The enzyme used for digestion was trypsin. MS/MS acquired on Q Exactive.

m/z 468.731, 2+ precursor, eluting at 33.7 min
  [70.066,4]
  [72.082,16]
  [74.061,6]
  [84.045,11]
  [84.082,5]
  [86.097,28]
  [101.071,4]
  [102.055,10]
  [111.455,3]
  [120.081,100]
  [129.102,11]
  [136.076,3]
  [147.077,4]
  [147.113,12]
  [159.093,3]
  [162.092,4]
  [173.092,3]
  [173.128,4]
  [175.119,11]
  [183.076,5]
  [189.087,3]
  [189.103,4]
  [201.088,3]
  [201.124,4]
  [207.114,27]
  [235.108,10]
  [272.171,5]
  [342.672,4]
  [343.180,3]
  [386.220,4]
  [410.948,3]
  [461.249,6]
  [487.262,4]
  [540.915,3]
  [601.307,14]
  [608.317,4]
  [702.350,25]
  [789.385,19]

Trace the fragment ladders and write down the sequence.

Given a precursor m/z of 468.731 and a charge of 2+, the neutral mass equals 935.447 Da.

Series: y; read from: C-terminus; start: water plus a proton (19.018):
y1 175.119: +156.101 = R
y2 272.171: +97.052 = P
y3 386.220: +114.049 = N
y4 487.262: +101.042 = T
y5 601.307: +114.045 = N
y6 702.350: +101.043 = T
y7 789.385: +87.035 = S
Remainder from the last y ion to MH+: 147.07 = F

Assigned peptide FSTNTNPR, theoretical mass 935.446 Da.

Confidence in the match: 99%
Interpreted peaks: y1 = 175.119, y2 = 272.171, y3 = 386.220, y4 = 487.262, y5 = 601.307, y6 = 702.350, y7 = 789.385, b2 = 235.108, y6-H2O(2+) = 342.672, a2 = 207.114, int ST = 189.087, immonium P = 70.066, immonium T = 74.061, immonium F = 120.081